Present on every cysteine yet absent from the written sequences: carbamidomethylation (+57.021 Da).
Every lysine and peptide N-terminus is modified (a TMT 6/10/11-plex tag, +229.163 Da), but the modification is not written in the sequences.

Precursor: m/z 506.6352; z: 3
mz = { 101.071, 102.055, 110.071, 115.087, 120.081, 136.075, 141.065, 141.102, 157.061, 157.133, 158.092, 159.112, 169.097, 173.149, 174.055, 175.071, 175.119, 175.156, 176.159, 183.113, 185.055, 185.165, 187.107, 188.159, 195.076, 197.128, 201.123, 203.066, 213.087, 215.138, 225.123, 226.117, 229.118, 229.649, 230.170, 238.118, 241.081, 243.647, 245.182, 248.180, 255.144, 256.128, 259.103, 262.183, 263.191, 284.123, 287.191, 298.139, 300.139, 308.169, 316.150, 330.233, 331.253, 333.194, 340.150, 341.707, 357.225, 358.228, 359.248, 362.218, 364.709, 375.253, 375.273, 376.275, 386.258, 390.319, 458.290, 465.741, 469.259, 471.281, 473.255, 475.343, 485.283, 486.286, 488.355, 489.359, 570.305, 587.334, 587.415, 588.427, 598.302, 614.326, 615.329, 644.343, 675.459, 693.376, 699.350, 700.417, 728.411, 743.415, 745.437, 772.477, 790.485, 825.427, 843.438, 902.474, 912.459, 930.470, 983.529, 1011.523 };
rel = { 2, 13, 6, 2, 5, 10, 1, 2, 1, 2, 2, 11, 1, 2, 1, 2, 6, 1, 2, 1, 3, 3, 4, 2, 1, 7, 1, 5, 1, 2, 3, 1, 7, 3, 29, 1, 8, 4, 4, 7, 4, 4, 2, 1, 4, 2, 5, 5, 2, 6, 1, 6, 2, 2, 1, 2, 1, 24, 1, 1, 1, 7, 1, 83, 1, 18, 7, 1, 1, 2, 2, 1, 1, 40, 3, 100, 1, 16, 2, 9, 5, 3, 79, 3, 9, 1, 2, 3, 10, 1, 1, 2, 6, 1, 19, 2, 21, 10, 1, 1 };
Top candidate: GAQELDSVIK
Estimated probability: 0.99
Calculated monoisotopic mass: 1516.8867 Da; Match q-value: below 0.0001; Protein's organism: Mus musculus; Neutral mass: 1516.884 Da; Order taken from the database: none
Fragment ions: {"101.071": "Imm-Q", "102.055": "Imm-E", "159.112": "internal SV-CO", "169.097": "internal SV-H2O", "175.071": "internal DS-CO", "185.055": "internal DS-H2O", "187.107": "internal SV", "201.123": "internal LD-CO", "203.066": "internal DS", "229.118": "internal LD", "230.170": "cleaved tag", "245.182": "y2++", "287.191": "b1", "298.139": "internal LDS-H2O", "316.150": "internal LDS", "330.233": "a2", "358.228": "b2", "359.248": "y1-NH3", "376.275": "y1", "458.290": "a3", "469.259": "b3-NH3", "486.286": "b3", "489.359": "y2", "587.334": "a4", "588.427": "y3", "598.302": "b4-NH3", "615.329": "b4", "675.459": "y4", "700.417": "a5", "728.411": "b5", "772.477": "y5-H2O", "790.485": "y5", "825.427": "b6-H2O", "843.438": "b6", "902.474": "a7", "912.459": "b7-H2O", "930.470": "b7", "1011.523": "b8-H2O"}

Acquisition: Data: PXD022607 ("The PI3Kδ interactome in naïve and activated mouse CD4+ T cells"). Origin (species): Mus musculus. Conditions of this sample: material: CD4+ T cell blasts; extract: streptavidin affinity purification; mixed: p110δ-AviTag vs control pull-down, unstimulated vs TCR-stimulated. The sample was digested using trypsin. Instrument: Q Exactive Plus (fragmentation by HCD).